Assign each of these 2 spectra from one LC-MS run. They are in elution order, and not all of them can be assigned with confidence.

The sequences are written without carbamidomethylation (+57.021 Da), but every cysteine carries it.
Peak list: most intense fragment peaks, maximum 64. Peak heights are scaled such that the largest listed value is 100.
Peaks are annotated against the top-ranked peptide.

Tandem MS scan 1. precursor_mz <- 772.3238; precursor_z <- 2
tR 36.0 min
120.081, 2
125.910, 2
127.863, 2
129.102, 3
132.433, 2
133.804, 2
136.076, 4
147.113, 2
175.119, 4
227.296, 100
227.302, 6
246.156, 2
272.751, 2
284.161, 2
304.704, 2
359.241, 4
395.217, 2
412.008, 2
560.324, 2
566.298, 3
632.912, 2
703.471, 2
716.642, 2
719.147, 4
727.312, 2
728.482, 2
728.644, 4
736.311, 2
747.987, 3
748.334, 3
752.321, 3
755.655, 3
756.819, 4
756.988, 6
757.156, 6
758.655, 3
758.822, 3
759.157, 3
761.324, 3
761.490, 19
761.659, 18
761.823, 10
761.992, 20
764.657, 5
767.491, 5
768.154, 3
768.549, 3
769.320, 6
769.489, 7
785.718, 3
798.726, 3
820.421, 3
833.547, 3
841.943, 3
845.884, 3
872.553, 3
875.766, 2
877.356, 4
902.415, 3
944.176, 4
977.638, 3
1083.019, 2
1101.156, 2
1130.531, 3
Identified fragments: -
Putative IDs: none found

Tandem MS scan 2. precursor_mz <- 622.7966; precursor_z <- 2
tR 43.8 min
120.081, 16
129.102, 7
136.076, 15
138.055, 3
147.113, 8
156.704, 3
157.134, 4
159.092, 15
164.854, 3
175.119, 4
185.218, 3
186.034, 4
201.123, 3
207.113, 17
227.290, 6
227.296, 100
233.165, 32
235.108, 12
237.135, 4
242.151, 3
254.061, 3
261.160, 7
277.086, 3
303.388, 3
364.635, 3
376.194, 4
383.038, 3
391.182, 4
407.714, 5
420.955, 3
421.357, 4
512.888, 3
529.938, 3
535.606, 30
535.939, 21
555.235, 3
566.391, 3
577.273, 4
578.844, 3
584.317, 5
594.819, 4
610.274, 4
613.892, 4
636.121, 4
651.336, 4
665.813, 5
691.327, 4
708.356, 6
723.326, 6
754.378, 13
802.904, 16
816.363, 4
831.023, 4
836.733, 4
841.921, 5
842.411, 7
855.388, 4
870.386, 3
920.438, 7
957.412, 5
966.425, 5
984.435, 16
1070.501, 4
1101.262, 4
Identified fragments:
120.081	imm. F
129.102	y1-H2O
147.113	y1
233.165	a2
261.160	b2
391.182	y3
651.336	y5
691.327	y6-NH3
708.356	y6
855.388	y7
920.438	y8-CH4SO
966.425	y8-H2O
984.435	y8
Putative IDs:
#1 FIEM[Oxidation]GFIDEK	0.99
Precursor mass error: -0.7 ppm | Cleavages seen: 6 of 9 | Organism: Homo sapiens

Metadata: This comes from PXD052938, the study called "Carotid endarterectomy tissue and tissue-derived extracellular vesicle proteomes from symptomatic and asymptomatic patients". The sample was taken from Homo sapiens. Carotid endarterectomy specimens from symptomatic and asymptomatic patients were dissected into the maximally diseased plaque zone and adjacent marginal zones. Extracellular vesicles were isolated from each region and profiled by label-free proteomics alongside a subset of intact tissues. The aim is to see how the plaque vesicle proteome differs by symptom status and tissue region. For digestion, trypsin was used. How were the spectra acquired? On Orbitrap Exploris 480, using HCD.